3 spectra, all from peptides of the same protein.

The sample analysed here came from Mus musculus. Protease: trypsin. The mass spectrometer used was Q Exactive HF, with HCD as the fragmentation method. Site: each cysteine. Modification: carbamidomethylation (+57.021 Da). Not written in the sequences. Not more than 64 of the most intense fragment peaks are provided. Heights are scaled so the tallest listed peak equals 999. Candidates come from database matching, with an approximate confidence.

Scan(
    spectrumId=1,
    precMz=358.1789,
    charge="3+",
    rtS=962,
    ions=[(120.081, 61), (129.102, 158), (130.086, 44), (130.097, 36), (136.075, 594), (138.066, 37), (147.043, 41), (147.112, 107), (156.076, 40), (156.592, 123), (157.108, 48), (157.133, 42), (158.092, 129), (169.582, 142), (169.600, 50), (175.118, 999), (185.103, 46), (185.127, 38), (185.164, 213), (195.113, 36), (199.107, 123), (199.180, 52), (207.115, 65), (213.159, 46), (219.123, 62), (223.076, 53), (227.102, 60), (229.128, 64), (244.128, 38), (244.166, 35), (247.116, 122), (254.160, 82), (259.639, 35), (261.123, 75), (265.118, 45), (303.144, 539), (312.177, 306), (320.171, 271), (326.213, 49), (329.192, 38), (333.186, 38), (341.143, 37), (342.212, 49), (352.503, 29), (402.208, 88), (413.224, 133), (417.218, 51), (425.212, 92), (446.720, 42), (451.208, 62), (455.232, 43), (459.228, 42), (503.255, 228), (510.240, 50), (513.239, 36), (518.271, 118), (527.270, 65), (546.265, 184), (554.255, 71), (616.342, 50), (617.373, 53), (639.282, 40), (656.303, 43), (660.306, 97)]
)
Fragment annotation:
mz,ion
136.075,immonium Y
156.592,y2^2
157.108,y1-H2O
158.092,y1-NH3
175.118,y1
199.107,int. PE-CO
207.115,y3^2
227.102,int. PE
254.160,int. RP
303.144,b2-NH3
312.177,y2
320.171,b2
341.143,int. PEN
352.503,parent-NH3^3
413.224,y3
417.218,b3
446.720,y7-NH3^2
455.232,y7^2
510.240,y4-NH3
518.271,a4
527.270,y4
546.265,b4
639.282,y5-NH3
656.303,y5
660.306,b5
Possible peptides:
1. YRPENTHR	confident

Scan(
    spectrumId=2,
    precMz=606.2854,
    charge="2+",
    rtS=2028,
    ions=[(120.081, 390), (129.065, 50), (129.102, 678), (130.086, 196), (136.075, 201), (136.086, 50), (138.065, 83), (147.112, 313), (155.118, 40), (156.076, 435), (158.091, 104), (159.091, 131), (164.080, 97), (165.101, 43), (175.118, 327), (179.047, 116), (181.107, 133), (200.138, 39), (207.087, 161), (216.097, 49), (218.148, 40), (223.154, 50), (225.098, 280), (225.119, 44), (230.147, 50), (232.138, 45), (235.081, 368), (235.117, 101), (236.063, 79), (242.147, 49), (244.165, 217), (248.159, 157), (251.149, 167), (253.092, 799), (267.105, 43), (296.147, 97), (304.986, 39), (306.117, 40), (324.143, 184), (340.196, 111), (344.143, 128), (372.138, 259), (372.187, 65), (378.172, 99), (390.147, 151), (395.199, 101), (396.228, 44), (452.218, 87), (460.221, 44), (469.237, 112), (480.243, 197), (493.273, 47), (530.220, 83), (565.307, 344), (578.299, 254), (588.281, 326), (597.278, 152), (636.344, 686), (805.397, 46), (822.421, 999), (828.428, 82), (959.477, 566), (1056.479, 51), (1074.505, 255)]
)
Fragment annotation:
mz,ion
129.065,int. AG
136.075,immonium Y
158.091,y1-NH3
159.091,immonium W
175.118,y1
225.098,a2
232.138,y2
235.081,b2-H2O
236.063,b2-NH3
242.147,int. AGL
253.092,b2
296.147,int. HW-CO
324.143,int. HW
372.138,b3-H2O
378.172,y3-NH3
390.147,b3
395.199,y3
480.243,y8^2
565.307,y5
597.278,parent-H2O^2
636.344,y6
805.397,y7-NH3
822.421,y7
959.477,y8
1074.505,y9
Possible peptides:
1. HN[+0.9840]HWAGLYGR	confident

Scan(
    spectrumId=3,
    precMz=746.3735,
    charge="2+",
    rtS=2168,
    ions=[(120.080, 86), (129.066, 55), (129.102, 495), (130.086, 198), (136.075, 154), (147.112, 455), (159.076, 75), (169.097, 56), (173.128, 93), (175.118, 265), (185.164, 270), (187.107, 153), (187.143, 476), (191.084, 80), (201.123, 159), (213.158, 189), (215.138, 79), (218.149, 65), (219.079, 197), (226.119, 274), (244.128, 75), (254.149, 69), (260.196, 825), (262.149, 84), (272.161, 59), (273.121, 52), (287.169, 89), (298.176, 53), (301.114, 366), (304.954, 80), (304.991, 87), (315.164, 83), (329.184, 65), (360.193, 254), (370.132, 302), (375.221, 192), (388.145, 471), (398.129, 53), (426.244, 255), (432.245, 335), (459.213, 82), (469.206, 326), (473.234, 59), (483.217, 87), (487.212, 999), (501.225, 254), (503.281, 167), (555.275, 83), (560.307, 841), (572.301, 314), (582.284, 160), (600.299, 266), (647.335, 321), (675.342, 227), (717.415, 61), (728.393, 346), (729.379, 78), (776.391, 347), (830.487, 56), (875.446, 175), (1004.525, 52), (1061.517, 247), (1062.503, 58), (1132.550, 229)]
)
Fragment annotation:
mz,ion
175.118,y1
185.164,a2
213.158,b2
360.193,b3
560.307,y5
675.342,y6
776.391,y7
875.446,y8
1061.517,y10
1132.550,b11
Possible peptides:
1. LVM[+15.9949]AGEVTN[+0.9840]SLGQR	confident

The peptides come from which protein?
DNA (cytosine-5)-methyltransferase 1 (Dnmt1, P13864).